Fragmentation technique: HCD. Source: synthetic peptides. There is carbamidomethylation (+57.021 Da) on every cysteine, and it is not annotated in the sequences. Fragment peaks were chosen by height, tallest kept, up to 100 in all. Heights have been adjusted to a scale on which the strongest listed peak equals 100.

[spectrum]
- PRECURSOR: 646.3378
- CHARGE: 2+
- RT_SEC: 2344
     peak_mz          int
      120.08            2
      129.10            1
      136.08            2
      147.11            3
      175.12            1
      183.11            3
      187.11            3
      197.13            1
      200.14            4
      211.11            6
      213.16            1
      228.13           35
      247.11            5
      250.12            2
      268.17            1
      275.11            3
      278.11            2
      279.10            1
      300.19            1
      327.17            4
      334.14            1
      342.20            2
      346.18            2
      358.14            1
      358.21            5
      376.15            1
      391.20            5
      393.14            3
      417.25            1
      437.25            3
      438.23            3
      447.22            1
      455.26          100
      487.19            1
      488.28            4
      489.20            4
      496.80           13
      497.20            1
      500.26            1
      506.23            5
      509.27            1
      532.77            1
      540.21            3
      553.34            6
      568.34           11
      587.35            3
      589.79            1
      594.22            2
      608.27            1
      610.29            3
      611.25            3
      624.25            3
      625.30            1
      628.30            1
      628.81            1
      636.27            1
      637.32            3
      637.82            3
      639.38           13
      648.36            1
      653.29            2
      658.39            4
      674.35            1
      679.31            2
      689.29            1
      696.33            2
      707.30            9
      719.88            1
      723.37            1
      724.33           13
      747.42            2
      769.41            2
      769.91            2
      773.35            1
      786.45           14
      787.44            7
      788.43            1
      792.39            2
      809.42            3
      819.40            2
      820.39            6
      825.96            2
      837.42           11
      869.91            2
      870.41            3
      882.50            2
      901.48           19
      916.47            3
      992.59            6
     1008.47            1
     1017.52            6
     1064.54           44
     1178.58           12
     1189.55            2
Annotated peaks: 147.11 -> y_1; 358.21 -> y_3; 455.26 -> y_4; 568.34 -> y_5; 639.38 -> y_6; 786.45 -> y_7; 901.48 -> y_8; 1064.54 -> y_9; 532.77 -> y_9++; 1178.58 -> y_10; 589.79 -> y_10++; 228.13 -> b_2; 391.20 -> b_3; 506.23 -> b_4; 653.29 -> b_5; 724.33 -> b_6; 837.42 -> b_7; 129.10 -> y_1-H2O; 437.25 -> y_4-H2O; 438.23 -> y_4-NH3; 211.11 -> b_2-NH3; 489.20 -> b_4-NH3; 636.27 -> b_5-NH3; 707.30 -> b_6-NH3; 819.40 -> b_7-H2O; 820.39 -> b_7-NH3; 200.14 -> a_2; 625.30 -> a_5; 696.33 -> a_6; 809.42 -> a_7; 637.82 -> p-NH3++; 250.12 -> int(NY-CO); 278.11 -> int(NY); 279.10 -> int(YD); 334.14 -> int(DFA); 393.14 -> int(NYD); 447.22 -> int(DFAL); 497.20 -> int(YDFA); 540.21 -> int(NYDF); 120.08 -> imm F; 136.08 -> imm Y
Top candidate: INYDFALPPNK - almost certain
PTMs: none | Formula: C61H90N14O17 | Error: +0.2 ppm | Matched intensity: 74% | Bonds covered: 9 of 10